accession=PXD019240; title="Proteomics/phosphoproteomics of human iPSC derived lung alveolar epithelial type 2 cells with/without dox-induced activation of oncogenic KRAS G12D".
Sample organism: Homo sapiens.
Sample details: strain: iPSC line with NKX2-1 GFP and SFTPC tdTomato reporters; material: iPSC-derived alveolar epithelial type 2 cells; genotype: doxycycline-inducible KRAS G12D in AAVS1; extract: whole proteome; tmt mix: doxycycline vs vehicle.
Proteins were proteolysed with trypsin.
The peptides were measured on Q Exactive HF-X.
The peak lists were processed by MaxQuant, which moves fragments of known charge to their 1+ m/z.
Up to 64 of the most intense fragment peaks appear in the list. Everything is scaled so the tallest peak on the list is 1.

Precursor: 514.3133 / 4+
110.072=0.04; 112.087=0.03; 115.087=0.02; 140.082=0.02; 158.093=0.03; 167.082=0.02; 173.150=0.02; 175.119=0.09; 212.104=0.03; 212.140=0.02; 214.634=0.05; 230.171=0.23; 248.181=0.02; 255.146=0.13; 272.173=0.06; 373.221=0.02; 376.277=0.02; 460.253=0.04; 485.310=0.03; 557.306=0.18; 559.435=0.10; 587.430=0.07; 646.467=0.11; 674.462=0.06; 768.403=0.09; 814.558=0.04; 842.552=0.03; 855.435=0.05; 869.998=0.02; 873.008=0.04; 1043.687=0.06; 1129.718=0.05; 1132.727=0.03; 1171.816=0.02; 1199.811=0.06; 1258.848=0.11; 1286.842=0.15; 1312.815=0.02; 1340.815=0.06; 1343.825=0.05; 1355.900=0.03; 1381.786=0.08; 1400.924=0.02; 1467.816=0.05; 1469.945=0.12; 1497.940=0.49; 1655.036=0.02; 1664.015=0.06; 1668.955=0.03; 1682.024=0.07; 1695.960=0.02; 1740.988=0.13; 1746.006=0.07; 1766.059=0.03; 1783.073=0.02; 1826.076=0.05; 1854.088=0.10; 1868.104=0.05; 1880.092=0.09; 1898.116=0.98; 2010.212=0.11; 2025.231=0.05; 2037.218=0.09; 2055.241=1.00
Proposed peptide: [TMT6plex]-K[TMT6plex]SPAK[TMT6plex]SPNPSTPR, 0.99
Modified residues: a TMT 6/10/11-plex tag on the N-terminus, a TMT 6/10/11-plex tag on K1 and a TMT 6/10/11-plex tag on K5
Molecular formula: C82[13C]12H159N22[15N]3O25
Precursor mass error: -0.6 ppm
Matched intensity: 42%
Bonds covered: 10 of 12
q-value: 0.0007
Precursor neutral mass: 2053.224 Da
Residues the ladder does not order: P3-A4, P7-N8
Assigned peaks: R-NH3 immonium = 112.087 | y1-NH3 = 158.093 | y1 = 175.119 | cleaved tag = 230.171 | y2-NH3 = 255.146 | y2 = 272.173 | y3 = 373.221 | y4 = 460.253 | y5 = 557.306 | a1 = 559.435 | b1 = 587.430 | a2 = 646.467 | b2 = 674.462 | y7 = 768.403 | a4 = 814.558 | b4 = 842.552 | y8 = 855.435 | a5 = 1171.816 | b5 = 1199.811 | a6 = 1258.848 | b6 = 1286.842 | y12 = 1467.816 | a8 = 1469.945 | b8 = 1497.940 | b10-H2O = 1664.015 | b10 = 1682.024 | b11-NH3 = 1766.059 | b11 = 1783.073